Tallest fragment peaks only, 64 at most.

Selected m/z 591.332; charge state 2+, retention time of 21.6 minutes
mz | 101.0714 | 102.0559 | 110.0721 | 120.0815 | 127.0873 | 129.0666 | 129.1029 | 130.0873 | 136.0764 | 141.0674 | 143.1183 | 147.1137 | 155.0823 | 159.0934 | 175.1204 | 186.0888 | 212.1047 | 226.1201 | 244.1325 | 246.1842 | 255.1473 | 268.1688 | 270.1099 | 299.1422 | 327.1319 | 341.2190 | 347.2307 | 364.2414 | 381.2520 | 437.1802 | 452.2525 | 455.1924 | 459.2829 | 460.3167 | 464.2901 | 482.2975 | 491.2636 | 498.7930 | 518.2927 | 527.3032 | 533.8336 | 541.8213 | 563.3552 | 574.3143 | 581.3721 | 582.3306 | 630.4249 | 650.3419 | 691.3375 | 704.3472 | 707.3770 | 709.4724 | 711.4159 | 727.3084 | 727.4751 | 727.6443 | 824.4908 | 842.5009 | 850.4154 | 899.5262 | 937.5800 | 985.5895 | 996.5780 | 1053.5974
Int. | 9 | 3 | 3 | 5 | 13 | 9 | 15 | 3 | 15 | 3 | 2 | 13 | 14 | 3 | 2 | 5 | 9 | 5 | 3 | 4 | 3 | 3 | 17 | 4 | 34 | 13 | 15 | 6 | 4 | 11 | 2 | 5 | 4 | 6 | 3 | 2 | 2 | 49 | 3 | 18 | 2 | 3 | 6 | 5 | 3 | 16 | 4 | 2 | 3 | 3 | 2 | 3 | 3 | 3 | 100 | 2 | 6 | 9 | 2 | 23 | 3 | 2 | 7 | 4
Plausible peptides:
1. GAGPGDPGLITVK	likely
2. GAGPGDPGLLTVK	long shot
Mass alone cannot separate the I and L versions.
Labelled peaks under the best match: y1 = 147.1137, y2 = 246.1842, y3 = 347.2307, y4 = 460.3167, y6 = 630.4249, y7 = 727.4751, y7 2+ = 364.2414, y8 = 842.5009, y9 = 899.5262, y10 = 996.5780, y10 2+ = 498.7930, y11 = 1053.5974, y11 2+ = 527.3032, b2 = 129.0666, b3 = 186.0888, b6 = 455.1924, y1-H2O = 129.1029, y1-NH3 = 130.0873, y8-H2O = 824.4908, b6-H2O = 437.1802, b9-H2O = 704.3472, a2 = 101.0714, p-H2O 2+ = 582.3306, internal-GP-CO = 127.0873, internal-GP = 155.0823, internal-GPG = 212.1047, internal-AGP = 226.1201, internal-PGL = 268.1688, internal-PGD = 270.1099, internal-GPGD = 327.1319, internal-PGLI = 381.2520, internal-PGLIT = 482.2975, internal-PGLITV = 581.3721

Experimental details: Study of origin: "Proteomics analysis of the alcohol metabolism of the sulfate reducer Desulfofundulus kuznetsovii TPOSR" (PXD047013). The specimen is from Desulfofundulus sp. TPOSR. Protein digestion was performed with trypsin. The peptide ions were fragmented by HCD; the mass spectrometer was Orbitrap Exploris 480.